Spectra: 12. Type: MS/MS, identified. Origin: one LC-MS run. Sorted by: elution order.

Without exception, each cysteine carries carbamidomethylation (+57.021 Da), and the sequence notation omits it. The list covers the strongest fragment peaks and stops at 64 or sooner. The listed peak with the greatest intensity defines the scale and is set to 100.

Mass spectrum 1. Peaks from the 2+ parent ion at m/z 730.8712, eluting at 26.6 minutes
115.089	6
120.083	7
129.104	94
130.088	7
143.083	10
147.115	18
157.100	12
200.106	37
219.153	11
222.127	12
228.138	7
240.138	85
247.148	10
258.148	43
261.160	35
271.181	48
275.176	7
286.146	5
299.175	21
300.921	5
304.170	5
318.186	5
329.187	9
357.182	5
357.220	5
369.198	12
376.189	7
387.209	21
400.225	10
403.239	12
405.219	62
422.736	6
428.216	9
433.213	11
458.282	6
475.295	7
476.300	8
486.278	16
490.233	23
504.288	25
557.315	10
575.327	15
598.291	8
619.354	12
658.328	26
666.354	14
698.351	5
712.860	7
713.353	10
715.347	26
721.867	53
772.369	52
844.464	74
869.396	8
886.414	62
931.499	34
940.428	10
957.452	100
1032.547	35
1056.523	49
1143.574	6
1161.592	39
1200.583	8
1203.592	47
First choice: EKFVANGGPAGGDGGK, probability 0.99
Modifications: none
Peak identities: immonium F = 120.08; y1-H2O+ = 129.10; y1-NH3+ = 130.09; y1+ = 147.12; internal-FV-CO = 219.15; b2-H2O+ = 240.14; internal-FV = 247.15; b2+ = 258.15; y3+ = 261.16; internal-FVA = 318.19; y4+ = 376.19; b3-H2O+ = 387.21; b3+ = 405.22; y5+ = 433.21; b4-H2O+ = 486.28; y6+ = 490.23; b4+ = 504.29; b5-H2O+ = 557.32; b5+ = 575.33; y8+ = 658.33; y15++ = 666.35; y9+ = 715.35; prec-H2O++ = 721.87; y10+ = 772.37; y11+ = 886.41; y12-NH3+ = 940.43; y12+ = 957.45; y13+ = 1056.52; b13+ = 1200.58; y14+ = 1203.59
Looks chimeric with: AAGVETSPQGSTVQK, charge 2, m/z 730.39; its peaks: b2+ = 143.08; b3+ = 200.11; y2+ = 275.18; b4+ = 299.18; y4+ = 475.30; y6+ = 619.35; b8+ = 713.35; y8+ = 844.46; y9+ = 931.50; y10+ = 1032.55; y11+ = 1161.59

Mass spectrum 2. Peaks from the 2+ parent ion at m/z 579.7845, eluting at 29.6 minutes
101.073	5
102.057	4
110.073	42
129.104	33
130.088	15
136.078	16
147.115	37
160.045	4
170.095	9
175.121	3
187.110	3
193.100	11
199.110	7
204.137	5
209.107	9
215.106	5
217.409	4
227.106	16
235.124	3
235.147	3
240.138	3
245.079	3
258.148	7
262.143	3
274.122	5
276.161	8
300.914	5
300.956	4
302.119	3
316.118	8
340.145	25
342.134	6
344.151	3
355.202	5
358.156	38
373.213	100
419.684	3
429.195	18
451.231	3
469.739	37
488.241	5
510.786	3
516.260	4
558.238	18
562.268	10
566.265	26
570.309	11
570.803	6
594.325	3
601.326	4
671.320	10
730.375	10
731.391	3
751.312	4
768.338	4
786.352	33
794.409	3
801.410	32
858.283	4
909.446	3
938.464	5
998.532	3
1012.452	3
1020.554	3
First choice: GYHAEIDPEK, probability 0.99
Modifications: none
Peak identities: immonium E = 102.06; immonium H = 110.07; y1-H2O+ = 129.10; y1-NH3+ = 130.09; immonium Y = 136.08; y1+ = 147.12; a2+ = 193.10; internal-PE-CO = 199.11; internal-HA = 209.11; internal-PE = 227.11; y2-H2O+ = 258.15; y2+ = 276.16; b3-H2O+ = 340.15; internal-DPE = 342.13; y3-H2O+ = 355.20; b3+ = 358.16; y3+ = 373.21; b4+ = 429.20; y8++ = 469.74; y4+ = 488.24; b5+ = 558.24; y5+ = 601.33; b6+ = 671.32; y6+ = 730.38; b7-H2O+ = 768.34; b7+ = 786.35; y7+ = 801.41; y8+ = 938.46; b9+ = 1012.45

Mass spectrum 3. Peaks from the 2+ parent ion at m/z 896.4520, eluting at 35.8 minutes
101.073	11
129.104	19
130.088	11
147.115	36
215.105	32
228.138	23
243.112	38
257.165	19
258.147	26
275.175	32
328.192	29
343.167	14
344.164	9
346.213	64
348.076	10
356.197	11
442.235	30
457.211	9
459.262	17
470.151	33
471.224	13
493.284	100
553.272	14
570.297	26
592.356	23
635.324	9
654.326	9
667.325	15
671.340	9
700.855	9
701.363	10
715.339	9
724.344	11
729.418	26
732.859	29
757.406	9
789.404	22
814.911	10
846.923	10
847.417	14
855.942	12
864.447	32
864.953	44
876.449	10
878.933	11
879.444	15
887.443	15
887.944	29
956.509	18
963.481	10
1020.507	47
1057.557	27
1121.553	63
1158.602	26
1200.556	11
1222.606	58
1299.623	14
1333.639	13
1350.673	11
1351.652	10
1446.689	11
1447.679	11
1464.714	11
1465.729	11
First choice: VDINQTTGSM[Oxidation]HVFAQK, probability 0.99
Modifications: oxidation on M10
Peak identities: immonium Q = 101.07; y1-H2O+ = 129.10; y1-NH3+ = 130.09; y1+ = 147.12; b2+ = 215.11; internal-IN = 228.14; internal-NQ = 243.11; y2-H2O+ = 257.17; y2-NH3+ = 258.15; y2+ = 275.18; b3+ = 328.19; internal-DIN = 343.17; internal-NQT = 344.16; y3+ = 346.21; internal-INQ = 356.20; b4+ = 442.24; internal-DINQ = 471.22; y4+ = 493.28; b5-NH3+ = 553.27; b5+ = 570.30; y5+ = 592.36; b6-NH3+ = 654.33; y12-NH3++ = 667.33; b6+ = 671.34; y13-CH4SO++ = 700.86; y13-CH4SO++ 13C = 701.36; b13-NH3++ = 715.34; y13-NH3++ = 724.34; y6+ = 729.42; y13++ = 732.86; y14-CH4SO++ = 757.41; y14++ = 789.40; y15-CH4SO++ = 814.91; y15++ = 846.92; prec-CH4SO++ = 864.45; prec-CH4SO++ 13C = 864.95; y7+ = 876.45; prec-H2O++ = 887.44; prec-NH3++ = 887.94; y9-CH4SO+ = 956.51; y8+ = 963.48; y9+ = 1020.51; y10-CH4SO+ = 1057.56; y10+ = 1121.55; y11-CH4SO+ = 1158.60; b11+ = 1200.56; y11+ = 1222.61; b12+ = 1299.62; y12-NH3+ = 1333.64; y12+ = 1350.67; b13+ = 1446.69; y13-NH3+ = 1447.68; y13+ = 1464.71; y13+ 13C = 1465.73

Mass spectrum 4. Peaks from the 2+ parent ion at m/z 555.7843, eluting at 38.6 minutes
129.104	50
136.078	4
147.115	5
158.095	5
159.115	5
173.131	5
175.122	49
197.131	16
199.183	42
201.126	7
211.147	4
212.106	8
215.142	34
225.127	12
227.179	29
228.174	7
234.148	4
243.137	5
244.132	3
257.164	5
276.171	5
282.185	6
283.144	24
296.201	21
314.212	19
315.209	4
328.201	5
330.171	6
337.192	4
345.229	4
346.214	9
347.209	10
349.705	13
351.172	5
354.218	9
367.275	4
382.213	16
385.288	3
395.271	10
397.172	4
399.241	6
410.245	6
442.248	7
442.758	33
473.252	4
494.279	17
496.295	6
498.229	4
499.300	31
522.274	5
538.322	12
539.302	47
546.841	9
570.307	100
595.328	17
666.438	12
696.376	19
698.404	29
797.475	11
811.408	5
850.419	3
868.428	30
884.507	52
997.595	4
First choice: ELGDTTFATR, probability 0.99
Modifications: none
Peak identities: y1-NH3+ = 158.10; y1+ = 175.12; a2+ = 215.14; b2-H2O+ = 225.13; b2+ = 243.14; y2+ = 276.17; y3+ = 347.21; y4+ = 494.28; b5-H2O+ = 498.23; y5+ = 595.33; y6+ = 696.38; y7+ = 811.41; y8-H2O+ = 850.42; y8+ = 868.43

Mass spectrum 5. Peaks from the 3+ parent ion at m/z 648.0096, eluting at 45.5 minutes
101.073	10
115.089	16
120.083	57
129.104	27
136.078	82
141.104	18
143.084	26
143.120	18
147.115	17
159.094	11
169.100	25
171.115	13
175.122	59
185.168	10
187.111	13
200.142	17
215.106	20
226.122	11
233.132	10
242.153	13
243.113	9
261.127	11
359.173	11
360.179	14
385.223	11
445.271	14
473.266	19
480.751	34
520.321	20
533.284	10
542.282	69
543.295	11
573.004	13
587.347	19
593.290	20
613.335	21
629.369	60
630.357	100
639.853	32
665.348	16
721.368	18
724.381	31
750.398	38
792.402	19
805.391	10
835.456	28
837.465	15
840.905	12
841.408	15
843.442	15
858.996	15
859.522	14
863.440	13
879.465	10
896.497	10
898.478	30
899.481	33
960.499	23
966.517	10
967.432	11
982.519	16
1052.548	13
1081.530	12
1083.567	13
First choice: TAHLAGNIGFPAAGVAM[Oxidation]EAK, probability 0.90
Modifications: oxidation on M17
Peak identities: immonium F = 120.08; y1-H2O+ = 129.10; y1+ = 147.12; y2-H2O+ = 200.14; y10++ = 480.75; b6-H2O+ = 533.28; b14++ = 639.85; b7+ = 665.35; y7+ = 721.37; y8+ = 792.40; b9+ = 835.46; y9+ = 863.44; y10-CH4SO+ = 896.50; y10+ = 960.50; b10+ = 982.52

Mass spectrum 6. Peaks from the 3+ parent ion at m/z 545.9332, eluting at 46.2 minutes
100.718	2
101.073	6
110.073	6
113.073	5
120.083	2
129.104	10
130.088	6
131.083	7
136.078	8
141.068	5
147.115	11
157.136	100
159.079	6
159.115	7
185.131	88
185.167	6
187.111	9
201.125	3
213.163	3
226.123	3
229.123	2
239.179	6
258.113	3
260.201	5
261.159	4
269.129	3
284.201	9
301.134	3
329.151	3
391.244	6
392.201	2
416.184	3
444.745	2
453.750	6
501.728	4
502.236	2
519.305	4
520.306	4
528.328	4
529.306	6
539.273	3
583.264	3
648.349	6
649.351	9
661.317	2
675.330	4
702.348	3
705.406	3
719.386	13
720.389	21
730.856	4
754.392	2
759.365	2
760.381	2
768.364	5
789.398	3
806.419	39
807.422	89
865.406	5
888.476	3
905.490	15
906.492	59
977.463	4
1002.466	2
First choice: GTQALYHYYFMNK, probability 0.90
Modifications: none
Peak identities: immonium Q = 101.07; immonium H = 110.07; immonium F = 120.08; y1-H2O+ = 129.10; y1-NH3+ = 130.09; y2++ = 131.08; immonium Y = 136.08; b2-H2O+ = 141.07; y1+ = 147.12; b2+ = 159.08; y2+ = 261.16; b3-H2O+ = 269.13; y3+ = 392.20; y4+ = 539.27; y8++ = 583.26; y10++ = 675.33; y6+ = 865.41; y7+ = 1002.47
Looks chimeric with: ALVSAEQMLK, charge 2, m/z 545.31; its peaks: b2+ = 185.13; y2+ = 260.20; b3+ = 284.20; y3+ = 391.24; y4+ = 519.31; y5+ = 648.35; y6+ = 719.39; y7+ = 806.42; y8+ = 905.49

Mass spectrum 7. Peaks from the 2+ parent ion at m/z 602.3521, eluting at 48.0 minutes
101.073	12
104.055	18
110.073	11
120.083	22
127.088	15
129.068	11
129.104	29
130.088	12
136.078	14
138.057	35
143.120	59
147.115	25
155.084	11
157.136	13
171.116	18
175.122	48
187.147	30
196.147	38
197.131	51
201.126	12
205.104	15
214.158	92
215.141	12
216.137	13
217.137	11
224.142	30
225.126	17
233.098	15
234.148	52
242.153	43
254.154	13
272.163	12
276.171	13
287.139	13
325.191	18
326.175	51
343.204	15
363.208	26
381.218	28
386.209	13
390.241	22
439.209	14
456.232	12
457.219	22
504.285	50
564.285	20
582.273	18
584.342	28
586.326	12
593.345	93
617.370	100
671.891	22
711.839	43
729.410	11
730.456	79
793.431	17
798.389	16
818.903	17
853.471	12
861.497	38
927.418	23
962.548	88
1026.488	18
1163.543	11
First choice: QLTMIINGVSK, probability 0.99
Modifications: none
Peak identities: a1+ = 101.07; immonium M = 104.06; y1-H2O+ = 129.10; y1-NH3+ = 130.09; y1+ = 147.12; internal-LT-CO = 187.15; internal-LT-H2O = 197.13; internal-TM-CO = 205.10; a2+ = 214.16; internal-LT = 215.14; y2-H2O+ = 216.14; b2-H2O+ = 224.14; b2-NH3+ = 225.13; internal-TM = 233.10; y2+ = 234.15; b2+ = 242.15; b3-H2O+ = 325.19; b3-NH3+ = 326.18; b3+ = 343.20; y4+ = 390.24; b4-H2O+ = 456.23; b4-NH3+ = 457.22; y5+ = 504.29; prec-H2O++ = 593.35; y6+ = 617.37; y7+ = 730.46; b8-H2O+ = 853.47; y8+ = 861.50; y9+ = 962.55
Looks chimeric with: GITISTAHVEYETETR, charge 3, m/z 602.98; its peaks: b2+ = 171.12; y1+ = 175.12; b3+ = 272.16; y2+ = 276.17; y7+ = 927.42; y8+ = 1026.49; y9+ = 1163.54

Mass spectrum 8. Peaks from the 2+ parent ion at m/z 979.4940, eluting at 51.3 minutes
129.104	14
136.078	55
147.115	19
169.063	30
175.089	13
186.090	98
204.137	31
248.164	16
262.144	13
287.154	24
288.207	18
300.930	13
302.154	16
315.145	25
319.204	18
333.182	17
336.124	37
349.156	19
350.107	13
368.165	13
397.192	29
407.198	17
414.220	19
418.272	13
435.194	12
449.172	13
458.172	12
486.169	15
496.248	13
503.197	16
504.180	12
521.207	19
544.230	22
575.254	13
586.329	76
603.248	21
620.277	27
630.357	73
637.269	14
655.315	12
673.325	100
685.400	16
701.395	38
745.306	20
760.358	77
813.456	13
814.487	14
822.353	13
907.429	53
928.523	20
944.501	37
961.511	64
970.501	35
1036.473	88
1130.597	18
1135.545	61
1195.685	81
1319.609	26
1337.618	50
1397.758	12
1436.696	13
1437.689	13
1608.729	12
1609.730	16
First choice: QWVM[Oxidation]SDPGLNIAPDVATK, probability 0.90
Modifications: oxidation on M4
Peak identities: y1-H2O+ = 129.10; y1+ = 147.12; y2+ = 248.16; a2+ = 287.15; y3+ = 319.20; internal-M[Oxidation]SD = 350.11; b3-NH3+ = 397.19; b3+ = 414.22; y4+ = 418.27; b4-NH3+ = 544.23; y6+ = 630.36; y7+ = 701.40; b6-H2O+ = 745.31; y9+ = 928.52; prec-H2O++ = 970.50; y12+ = 1195.69; y14+ = 1397.76

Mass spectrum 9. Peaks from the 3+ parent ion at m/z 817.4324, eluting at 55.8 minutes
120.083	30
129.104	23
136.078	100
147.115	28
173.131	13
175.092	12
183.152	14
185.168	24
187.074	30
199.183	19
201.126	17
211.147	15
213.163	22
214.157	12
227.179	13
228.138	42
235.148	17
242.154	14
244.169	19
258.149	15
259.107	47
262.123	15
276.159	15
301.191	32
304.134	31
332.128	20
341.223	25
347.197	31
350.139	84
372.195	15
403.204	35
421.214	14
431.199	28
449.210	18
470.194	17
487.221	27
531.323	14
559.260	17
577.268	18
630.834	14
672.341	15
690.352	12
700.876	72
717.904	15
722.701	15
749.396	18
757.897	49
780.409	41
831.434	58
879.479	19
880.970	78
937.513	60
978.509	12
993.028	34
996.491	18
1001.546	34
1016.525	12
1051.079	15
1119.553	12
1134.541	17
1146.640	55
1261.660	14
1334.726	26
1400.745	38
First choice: EGYVQIVFNPDESKEALAIAEK, probability 0.99
Modifications: none
Peak identities: immonium F = 120.08; y1-H2O+ = 129.10; immonium Y = 136.08; y1+ = 147.12; internal-IV-CO = 185.17; b2+ = 187.07; internal-IV = 213.16; internal-QI-CO = 214.16; internal-VQ = 228.14; internal-QI = 242.15; y2-H2O+ = 258.15; internal-FN = 262.12; y2+ = 276.16; b3-H2O+ = 332.13; internal-VQI = 341.22; y3+ = 347.20; b3+ = 350.14; a4+ = 421.21; b4-H2O+ = 431.20; b4+ = 449.21; y5+ = 531.32; b5-H2O+ = 559.26; b5+ = 577.27; b6-H2O+ = 672.34; b6+ = 690.35; y13++ = 700.88; y14++ = 757.90; y15++ = 831.43; y16++ = 880.97; y17++ = 937.51; y18-NH3++ = 993.03; y18++ = 1001.55; y19++ = 1051.08; y13+ = 1400.75
Looks chimeric with: SGNLDPAVVPYLMEK, charge 2, m/z 816.93; its peaks: b3+ = 259.11; b4+ = 372.20; b5+ = 487.22; y6+ = 780.41; y7+ = 879.48; y10+ = 1146.64; y11+ = 1261.66

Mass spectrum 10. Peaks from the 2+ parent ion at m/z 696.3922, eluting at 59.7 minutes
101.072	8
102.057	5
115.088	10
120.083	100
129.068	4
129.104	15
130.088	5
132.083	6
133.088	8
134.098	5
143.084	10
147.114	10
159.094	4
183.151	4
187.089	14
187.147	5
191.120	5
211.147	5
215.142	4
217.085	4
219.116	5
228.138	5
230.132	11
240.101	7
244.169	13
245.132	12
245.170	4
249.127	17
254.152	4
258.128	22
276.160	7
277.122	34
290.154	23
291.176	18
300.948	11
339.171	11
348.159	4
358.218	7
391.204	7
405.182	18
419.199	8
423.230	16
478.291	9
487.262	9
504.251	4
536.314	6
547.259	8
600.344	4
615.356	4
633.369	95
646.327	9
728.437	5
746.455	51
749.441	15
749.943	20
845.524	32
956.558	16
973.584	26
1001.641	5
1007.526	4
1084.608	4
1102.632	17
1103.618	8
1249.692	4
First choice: AAFEQVLPLFEK, probability 0.99
Modifications: none
Peak identities: immonium Q = 101.07; immonium E = 102.06; a2+ = 115.09; immonium F = 120.08; y1-H2O+ = 129.10; y1-NH3+ = 130.09; b2+ = 143.08; y1+ = 147.11; internal-LP-CO = 183.15; internal-AF-CO = 191.12; internal-LP = 211.15; internal-AF = 219.12; internal-QV = 228.14; internal-FE-CO = 249.13; y2+ = 276.16; internal-FE = 277.12; b3+ = 290.15; internal-AFE = 348.16; internal-PLF = 358.22; a4+ = 391.20; internal-FEQ = 405.18; b4+ = 419.20; y3+ = 423.23; y8-H2O++ = 478.29; internal-PLFE = 487.26; internal-FEQV = 504.25; y4+ = 536.31; b5+ = 547.26; y5-H2O+ = 615.36; y5+ = 633.37; b6+ = 646.33; y6-H2O+ = 728.44; y6+ = 746.46; y7+ = 845.52; y8-NH3+ = 956.56; y8+ = 973.58; y9-H2O+ = 1084.61; y9+ = 1102.63; y10+ = 1249.69

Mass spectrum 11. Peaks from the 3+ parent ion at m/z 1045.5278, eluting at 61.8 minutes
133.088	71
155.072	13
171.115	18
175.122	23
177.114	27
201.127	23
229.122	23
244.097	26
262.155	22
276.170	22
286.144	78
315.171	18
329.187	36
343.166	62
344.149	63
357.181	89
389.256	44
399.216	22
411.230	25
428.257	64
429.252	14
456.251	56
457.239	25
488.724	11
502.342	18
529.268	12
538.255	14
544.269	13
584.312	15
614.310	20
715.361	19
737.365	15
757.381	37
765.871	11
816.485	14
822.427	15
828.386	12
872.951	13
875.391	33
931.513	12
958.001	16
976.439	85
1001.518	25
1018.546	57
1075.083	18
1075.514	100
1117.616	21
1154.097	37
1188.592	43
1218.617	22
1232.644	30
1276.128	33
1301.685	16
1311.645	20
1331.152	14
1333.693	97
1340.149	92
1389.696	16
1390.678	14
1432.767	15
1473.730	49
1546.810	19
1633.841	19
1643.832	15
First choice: LGDAVGADEGTFSGLTGIGDLIVTCTSQHSR, probability 0.99
Modifications: only the fixed ones
Peak identities: b2+ = 171.12; y1+ = 175.12; internal-VT = 201.13; internal-GDA = 244.10; y2+ = 262.16; b3+ = 286.14; a4+ = 329.19; internal-GDAV = 343.17; b4+ = 357.18; y3+ = 399.22; a5+ = 428.26; b5+ = 456.25; y8++ = 488.72; y9++ = 538.26; b7+ = 584.31; y5+ = 614.31; y6+ = 715.36; y13++ = 737.37; y15++ = 822.43; b9+ = 828.39; y16++ = 872.95; y7+ = 875.39; y18++ = 958.00; y8+ = 976.44; y19++ = 1001.52; y9+ = 1075.51; y22++ = 1154.10; y10+ = 1188.59; y23++ = 1218.62; y24++ = 1276.13; y11+ = 1301.69; y25++ = 1311.65; y26-H2O++ = 1331.15; y26++ = 1340.15; y27++ = 1389.70; b15+ = 1390.68; y13+ = 1473.73; y15+ = 1643.83
Looks chimeric with: DIDLSNVTDVSDQWILTR, charge 2, m/z 1045.53; its peaks: b2+ = 229.12; y2+ = 276.17; b3+ = 344.15; y3+ = 389.26; b4+ = 457.24; y4+ = 502.34; b5+ = 544.27; b7+ = 757.38; y6+ = 816.49; y7+ = 931.51; y8+ = 1018.55; y9+ = 1117.62; y10+ = 1232.64; y11+ = 1333.69; y12+ = 1432.77; y13+ = 1546.81; y14+ = 1633.84

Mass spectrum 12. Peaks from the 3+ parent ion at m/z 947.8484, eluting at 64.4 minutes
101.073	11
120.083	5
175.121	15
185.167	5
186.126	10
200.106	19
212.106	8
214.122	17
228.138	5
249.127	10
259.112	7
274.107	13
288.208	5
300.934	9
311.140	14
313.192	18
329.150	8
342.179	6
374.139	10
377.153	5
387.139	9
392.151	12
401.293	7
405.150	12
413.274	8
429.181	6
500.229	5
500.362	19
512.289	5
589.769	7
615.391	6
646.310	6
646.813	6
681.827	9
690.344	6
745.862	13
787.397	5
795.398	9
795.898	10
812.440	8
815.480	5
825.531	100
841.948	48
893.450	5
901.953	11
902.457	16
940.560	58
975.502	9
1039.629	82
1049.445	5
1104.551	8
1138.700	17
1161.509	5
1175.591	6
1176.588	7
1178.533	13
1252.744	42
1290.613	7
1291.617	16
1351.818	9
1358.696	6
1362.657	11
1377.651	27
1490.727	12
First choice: EFDMGNQKVEIAQVNVVDPLDVLIR, probability 0.99
Modifications: none
Peak identities: immonium Q = 101.07; immonium F = 120.08; y1+ = 175.12; internal-VN-CO = 186.13; internal-AQ = 200.11; internal-VN = 214.12; internal-QV = 228.14; a2+ = 249.13; b2-H2O+ = 259.11; y2+ = 288.21; internal-IAQ = 313.19; internal-QVN = 342.18; b3-H2O+ = 374.14; b3+ = 392.15; y3+ = 401.29; y4+ = 500.36; b10++ = 589.77; y5+ = 615.39; b11++ = 646.31; b11++ 13C = 646.81; b12++ = 681.83; b13++ = 745.86; b14++ = 795.40; b14++ 13C = 795.90; y7+ = 825.53; b16++ = 901.95; b16++ 13C = 902.46; y8+ = 940.56; y9+ = 1039.63; y10+ = 1138.70; b10-NH3+ = 1161.51; b10+ = 1178.53; y11+ = 1252.74; b11+ = 1291.62; y12+ = 1351.82; b12+ = 1362.66; b13+ = 1490.73
Looks chimeric with: ESGMISDAEYFTEFLR, charge 2, m/z 947.94; its peaks: b3+ = 274.11; b4+ = 405.15; y6+ = 812.44; y7+ = 975.50; y8+ = 1104.55; y9+ = 1175.59; y10+ = 1290.61; y11+ = 1377.65

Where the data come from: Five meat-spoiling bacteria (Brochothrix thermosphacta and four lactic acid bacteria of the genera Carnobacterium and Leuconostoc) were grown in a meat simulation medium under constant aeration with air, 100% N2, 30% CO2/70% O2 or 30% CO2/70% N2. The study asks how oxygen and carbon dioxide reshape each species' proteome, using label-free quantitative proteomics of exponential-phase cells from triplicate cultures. Conditions of this sample: material: bacterial cells; medium: meat simulation medium; time: exponential growth phase. Proteins were digested with trypsin. Acquisition: HCD on Q Exactive HF-X.